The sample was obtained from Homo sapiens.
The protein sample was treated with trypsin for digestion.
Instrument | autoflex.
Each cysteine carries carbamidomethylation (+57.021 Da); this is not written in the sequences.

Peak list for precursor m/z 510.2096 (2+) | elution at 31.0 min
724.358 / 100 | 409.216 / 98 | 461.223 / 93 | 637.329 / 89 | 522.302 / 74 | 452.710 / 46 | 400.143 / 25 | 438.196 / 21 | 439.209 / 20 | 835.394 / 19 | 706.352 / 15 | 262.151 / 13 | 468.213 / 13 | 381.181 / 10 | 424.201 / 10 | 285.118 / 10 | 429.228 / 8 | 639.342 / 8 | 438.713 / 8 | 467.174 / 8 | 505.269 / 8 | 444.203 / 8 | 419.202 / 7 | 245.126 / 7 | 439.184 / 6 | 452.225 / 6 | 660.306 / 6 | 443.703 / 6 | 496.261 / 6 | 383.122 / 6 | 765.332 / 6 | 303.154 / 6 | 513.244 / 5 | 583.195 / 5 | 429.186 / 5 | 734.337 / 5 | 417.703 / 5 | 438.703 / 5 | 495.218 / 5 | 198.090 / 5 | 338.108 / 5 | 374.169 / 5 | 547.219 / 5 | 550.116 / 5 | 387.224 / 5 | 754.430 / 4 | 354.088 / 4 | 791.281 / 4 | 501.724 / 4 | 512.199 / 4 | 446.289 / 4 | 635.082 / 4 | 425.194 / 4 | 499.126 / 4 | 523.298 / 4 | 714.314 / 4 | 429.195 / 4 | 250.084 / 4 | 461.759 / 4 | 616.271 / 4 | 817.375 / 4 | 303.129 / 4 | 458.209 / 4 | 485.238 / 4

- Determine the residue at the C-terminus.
  Arginine, symbol R.

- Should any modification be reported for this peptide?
  Yes; phosphorylation on S1.

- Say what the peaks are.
  262.151 = y2, 409.216 = y3, 522.302 = y4, 637.329 = y5, 724.358 = y6, 245.126 = y2-17, 505.269 = y4-17, 706.352 = y6-18, 835.394 = y7-17, 417.703 = y7-18(2+), 198.090 = b2-98, 285.118 = b3-98, 400.143 = b4-98, 660.306 = b6-98, 461.223 = precursor-98(2+)

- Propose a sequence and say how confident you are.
  1. S(ph)QSDIFSR - high

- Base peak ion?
  The ion y6 accounts for m/z 724.358: the last 6 residues (SDIFSR), charge 1+.

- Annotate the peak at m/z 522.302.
  m/z 522.302 corresponds to y4, i.e. the last 4 residues (IFSR), charge 1+.

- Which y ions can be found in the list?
  y2, y3, y4, y5 and y6.

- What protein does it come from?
  Dual specificity testis-specific protein kinase 2 (TESK2, Q96S53), residues 367 to 374.